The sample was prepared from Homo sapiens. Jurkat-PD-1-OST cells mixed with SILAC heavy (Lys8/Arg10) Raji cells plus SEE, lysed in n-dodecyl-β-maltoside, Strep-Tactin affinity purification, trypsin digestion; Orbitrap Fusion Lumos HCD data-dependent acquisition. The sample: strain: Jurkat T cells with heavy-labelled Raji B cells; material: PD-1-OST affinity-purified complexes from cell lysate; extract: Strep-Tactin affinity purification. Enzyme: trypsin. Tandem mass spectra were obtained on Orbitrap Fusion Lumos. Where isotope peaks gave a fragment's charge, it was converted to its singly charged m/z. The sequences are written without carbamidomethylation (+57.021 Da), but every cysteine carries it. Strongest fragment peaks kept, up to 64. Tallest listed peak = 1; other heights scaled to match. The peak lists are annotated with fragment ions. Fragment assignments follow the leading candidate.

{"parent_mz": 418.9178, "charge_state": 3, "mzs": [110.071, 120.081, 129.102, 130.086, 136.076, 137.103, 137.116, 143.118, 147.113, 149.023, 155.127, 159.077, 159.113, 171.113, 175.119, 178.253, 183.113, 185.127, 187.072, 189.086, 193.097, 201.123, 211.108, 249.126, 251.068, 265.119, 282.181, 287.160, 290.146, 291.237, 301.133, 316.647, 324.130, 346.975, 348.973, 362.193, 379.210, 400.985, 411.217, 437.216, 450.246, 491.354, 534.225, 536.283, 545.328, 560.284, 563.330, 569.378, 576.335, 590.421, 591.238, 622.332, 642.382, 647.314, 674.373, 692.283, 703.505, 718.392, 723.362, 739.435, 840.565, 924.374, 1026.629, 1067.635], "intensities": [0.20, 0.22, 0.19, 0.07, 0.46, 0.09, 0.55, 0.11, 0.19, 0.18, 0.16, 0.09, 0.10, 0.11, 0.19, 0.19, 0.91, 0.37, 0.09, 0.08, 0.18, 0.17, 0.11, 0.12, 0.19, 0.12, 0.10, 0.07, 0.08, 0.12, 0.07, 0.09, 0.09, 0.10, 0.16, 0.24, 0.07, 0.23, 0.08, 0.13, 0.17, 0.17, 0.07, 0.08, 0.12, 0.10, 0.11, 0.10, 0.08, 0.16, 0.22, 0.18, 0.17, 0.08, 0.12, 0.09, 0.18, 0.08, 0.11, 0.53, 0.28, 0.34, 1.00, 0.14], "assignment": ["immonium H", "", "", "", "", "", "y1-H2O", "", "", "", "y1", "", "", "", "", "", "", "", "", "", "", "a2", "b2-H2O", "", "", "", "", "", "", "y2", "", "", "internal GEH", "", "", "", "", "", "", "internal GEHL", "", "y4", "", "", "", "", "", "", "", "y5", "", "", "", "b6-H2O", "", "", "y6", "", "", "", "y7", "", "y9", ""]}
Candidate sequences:
  EVGEHLVSIK[Label:13C(6)15N(2)]K[Label:13C(6)15N(2)] (0.99)
Modifications: a heavy SILAC label on K10 and a heavy SILAC label on K11; Formula: C43[13C]12H95N11[15N]4O17; Precursor error: +0.1 ppm; Protein match: Filamin-B (FLNB, O75369); Protein's organism: Homo sapiens; Observed mass: 1253.732 Da